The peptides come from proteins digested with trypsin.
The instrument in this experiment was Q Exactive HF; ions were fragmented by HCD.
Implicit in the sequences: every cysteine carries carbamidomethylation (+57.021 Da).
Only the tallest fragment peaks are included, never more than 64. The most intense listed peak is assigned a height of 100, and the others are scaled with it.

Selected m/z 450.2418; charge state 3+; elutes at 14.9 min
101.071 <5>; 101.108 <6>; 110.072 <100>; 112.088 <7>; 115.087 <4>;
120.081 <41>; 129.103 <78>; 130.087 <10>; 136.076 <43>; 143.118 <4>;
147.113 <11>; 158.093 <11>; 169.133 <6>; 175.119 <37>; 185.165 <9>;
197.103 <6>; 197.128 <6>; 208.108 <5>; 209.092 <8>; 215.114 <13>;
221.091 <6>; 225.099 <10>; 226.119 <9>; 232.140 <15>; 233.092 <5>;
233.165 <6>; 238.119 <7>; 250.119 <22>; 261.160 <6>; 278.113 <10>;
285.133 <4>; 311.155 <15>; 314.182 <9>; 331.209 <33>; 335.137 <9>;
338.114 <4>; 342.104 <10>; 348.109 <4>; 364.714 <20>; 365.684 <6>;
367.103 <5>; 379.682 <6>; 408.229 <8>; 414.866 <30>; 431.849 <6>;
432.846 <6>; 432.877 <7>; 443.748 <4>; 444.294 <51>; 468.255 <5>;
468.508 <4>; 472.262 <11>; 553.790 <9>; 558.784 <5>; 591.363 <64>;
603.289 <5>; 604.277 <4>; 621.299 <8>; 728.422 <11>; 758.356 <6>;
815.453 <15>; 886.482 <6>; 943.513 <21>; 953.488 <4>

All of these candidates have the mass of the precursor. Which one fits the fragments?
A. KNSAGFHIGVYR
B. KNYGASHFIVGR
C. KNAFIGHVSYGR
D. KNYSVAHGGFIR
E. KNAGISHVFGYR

It is B, KNYGASHFIVGR.

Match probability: 0.99
Marked peaks: 175.119 [y1]; 232.140 [y2]; 331.209 [y3]; 444.294 [y4]; 591.363 [y5]; 728.422 [y6]; 364.714 [y6(2+)]; 815.453 [y7]; 408.229 [y7(2+)]; 886.482 [y8]; 443.748 [y8(2+)]; 943.513 [y9]; 472.262 [y9(2+)]; 553.790 [y10(2+)]; 621.299 [b6]; 311.155 [b6(2+)]; 758.356 [b7]; 379.682 [b7(2+)]; 158.093 [y1-17]; 215.114 [y2-17]; 314.182 [y3-17]; 226.119 [b2-17]; 603.289 [b6-18]; 604.277 [b6-17]; 101.108 [a1]; 197.103 [SH-28 internal]; 221.091 [YG internal]; 225.099 [SH internal]; 233.165 [FI-28 internal]; 250.119 [NY-28 internal]; 261.160 [FI internal]; 278.113 [NY internal]; 285.133 [HF internal]; 335.137 [NYG internal]; 110.072 [imm. H]; 112.088 [imm. R-17]; 120.081 [imm. F]; 136.076 [imm. Y]